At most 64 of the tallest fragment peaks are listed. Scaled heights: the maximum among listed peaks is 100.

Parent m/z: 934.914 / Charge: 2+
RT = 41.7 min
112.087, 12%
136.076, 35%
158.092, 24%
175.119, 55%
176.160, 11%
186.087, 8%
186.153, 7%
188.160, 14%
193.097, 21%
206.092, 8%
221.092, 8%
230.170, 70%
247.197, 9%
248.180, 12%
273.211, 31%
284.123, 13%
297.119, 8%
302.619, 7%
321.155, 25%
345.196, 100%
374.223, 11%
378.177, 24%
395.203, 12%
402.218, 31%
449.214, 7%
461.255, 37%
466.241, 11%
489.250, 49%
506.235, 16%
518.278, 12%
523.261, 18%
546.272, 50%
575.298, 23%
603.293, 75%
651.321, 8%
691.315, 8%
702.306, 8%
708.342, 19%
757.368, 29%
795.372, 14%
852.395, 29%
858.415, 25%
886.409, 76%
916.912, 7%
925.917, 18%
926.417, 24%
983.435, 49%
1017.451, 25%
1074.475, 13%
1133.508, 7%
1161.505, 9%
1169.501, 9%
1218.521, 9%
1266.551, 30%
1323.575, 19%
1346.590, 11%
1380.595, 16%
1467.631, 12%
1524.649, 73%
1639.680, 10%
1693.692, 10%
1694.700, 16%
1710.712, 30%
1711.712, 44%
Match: (tmt)-DGSGGPGEMGSGQGAGYR, probability 99%
Bonds covered: 16 of 17
Residues the ladder does not order: G16-Y17
Labelled peaks: 112.087: immonium R-NH3, 136.076: immonium Y, 158.092: y1-NH3, 175.119: y1, 186.087: internal-GQ, 193.097: internal-GY-CO, 221.092: internal-GY, 230.170: cleaved tag, 284.123: internal-PGE, 321.155: y2-NH3, 345.196: b1, 374.223: a2, 378.177: y3-NH3, 395.203: y3, 402.218: b2, 449.214: y4-NH3, 461.255: a3, 466.241: y4, 489.250: b3, 506.235: y5-NH3, 518.278: a4, 523.261: y5, 546.272: b4, 575.298: a5, 603.293: b5, 651.321: y6, 691.315: y7-NH3, 708.342: y7, 757.368: b7, 795.372: y8, 852.395: y9, 858.415: a8, 886.409: b8, 925.917: precursor-H2O(2+), 926.417: precursor-NH3(2+), 983.435: y10, 1017.451: b9, 1074.475: b10, 1133.508: a11, 1161.505: b11, 1169.501: y12, 1218.521: b12, 1266.551: y13, 1323.575: y14, 1346.590: b13, 1380.595: y15, 1467.631: y16, 1524.649: y17

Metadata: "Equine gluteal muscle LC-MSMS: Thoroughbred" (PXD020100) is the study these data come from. The sample was obtained from Equus caballus. Digested with trypsin. Note that the instrument was Q Exactive HF.